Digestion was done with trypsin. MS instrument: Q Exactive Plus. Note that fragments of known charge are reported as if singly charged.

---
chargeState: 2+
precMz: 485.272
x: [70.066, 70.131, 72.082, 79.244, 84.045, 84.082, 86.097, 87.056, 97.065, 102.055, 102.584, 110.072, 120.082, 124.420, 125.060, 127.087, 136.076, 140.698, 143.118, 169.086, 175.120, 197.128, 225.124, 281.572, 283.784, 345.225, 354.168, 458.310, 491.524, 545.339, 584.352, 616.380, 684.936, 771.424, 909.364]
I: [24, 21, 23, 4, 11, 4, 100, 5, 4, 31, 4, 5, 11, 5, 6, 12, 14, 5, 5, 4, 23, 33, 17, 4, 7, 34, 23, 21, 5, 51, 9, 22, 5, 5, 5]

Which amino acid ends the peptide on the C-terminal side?
Arginine, i.e. R.

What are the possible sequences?
[Gln->pyro-Glu]-QLEASLGLR
Assignment confidence: 0.99

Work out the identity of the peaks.
84.045: a1+
86.097: imm. L/I
102.055: imm. E
175.120: y1+
197.128: a2+
225.124: b2+
345.225: y3+
354.168: b3+
458.310: y4+
545.339: y5+
616.380: y6+

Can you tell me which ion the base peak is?
At m/z 86.097: imm. L/I, corresponding to the immonium ion of leucine or isoleucine.

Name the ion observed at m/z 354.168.
The peak at m/z 354.168 is b3+: the first 3 residues (QLE), charge 1+.